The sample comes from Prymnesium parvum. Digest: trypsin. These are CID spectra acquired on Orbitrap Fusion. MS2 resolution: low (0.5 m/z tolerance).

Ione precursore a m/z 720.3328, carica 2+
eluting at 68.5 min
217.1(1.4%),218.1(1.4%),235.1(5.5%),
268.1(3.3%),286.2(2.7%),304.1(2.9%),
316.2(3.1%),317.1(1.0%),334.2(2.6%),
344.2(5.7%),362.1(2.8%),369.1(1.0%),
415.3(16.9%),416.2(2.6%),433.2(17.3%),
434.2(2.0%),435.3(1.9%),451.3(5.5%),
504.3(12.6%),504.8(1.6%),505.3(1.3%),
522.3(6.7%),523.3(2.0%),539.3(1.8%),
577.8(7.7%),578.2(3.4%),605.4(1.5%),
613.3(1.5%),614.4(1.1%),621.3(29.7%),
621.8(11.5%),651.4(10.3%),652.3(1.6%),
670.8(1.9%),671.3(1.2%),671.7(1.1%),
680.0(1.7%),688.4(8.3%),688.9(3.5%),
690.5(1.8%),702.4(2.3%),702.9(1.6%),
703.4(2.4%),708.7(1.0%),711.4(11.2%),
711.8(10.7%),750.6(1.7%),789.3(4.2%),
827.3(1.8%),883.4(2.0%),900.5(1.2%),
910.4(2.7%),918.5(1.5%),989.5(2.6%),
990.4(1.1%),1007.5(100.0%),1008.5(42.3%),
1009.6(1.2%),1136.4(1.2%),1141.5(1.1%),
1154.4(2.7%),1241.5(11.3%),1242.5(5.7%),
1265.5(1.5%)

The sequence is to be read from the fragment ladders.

A neutral mass of 1438.651 Da follows from the precursor at m/z 720.3328 with charge 2+.

y series (read from the C-terminus; start 19.018, water plus a proton):
y2 304.1: +285.1 = tentatively E + R, or V + W, order unknown
y3 451.3: +147.2 = F
y4 522.3: +71.0 = A
y5 651.4: +129.1 = E
y7 910.4: +259.0 = tentatively C(+57.02) + V, or K/Q + M, order unknown
y8 1007.5: +97.1 = P
y9 1154.4: +146.9 = maybe F, or M(+15.99)
y10 1241.5: +87.1 = S
End of the y ladder to MH+: 198.2 = tentatively P + T, or V + V, order unknown

With a proton (1.007) as the starting point, the b ladder from the N-terminus reads:
b? 286.2: +285.2 = tentatively E + R, or V + W, order unknown
b? 433.2: +147.0 = maybe F, or M(+15.99)
b? 789.3: +356.1 = residues left unassigned

Partial sequence: [198.2 Da]S[147.0 Da]P[259.0 Da]EAF[285.1 Da].

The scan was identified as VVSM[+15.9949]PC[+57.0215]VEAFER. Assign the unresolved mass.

VV accounts for the 198.2 gap (calc. 198.137).
M[+15.9949] accounts for the 147.0 gap (calc. 147.035).
C[+57.0215]V accounts for the 259.0 gap (calc. 259.099).
ER accounts for the 285.1 gap (calc. 285.144).
Calculated mass 1438.658 Da; observed 1438.651 Da.

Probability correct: 0.99
Peaks accounted for:
- b3-H2O, 268.1
- b3, 286.2
- y2, 304.1
- b4-H2O, 415.3
- b4, 433.2
- y3, 451.3
- y4-H2O or y8(2+), 504.3
- y4, 522.3
- y4 isotope, 523.3
- y9(2+), 577.8
- y10(2+), 621.3
- y5, 651.4
- y5 isotope, 652.3
- parent-H2O(2+), 711.4
- b7, 789.3
- y7, 910.4
- y8, 1007.5
- y8 isotope, 1008.5
- y9, 1154.4
- y10, 1241.5
- y10 isotope, 1242.5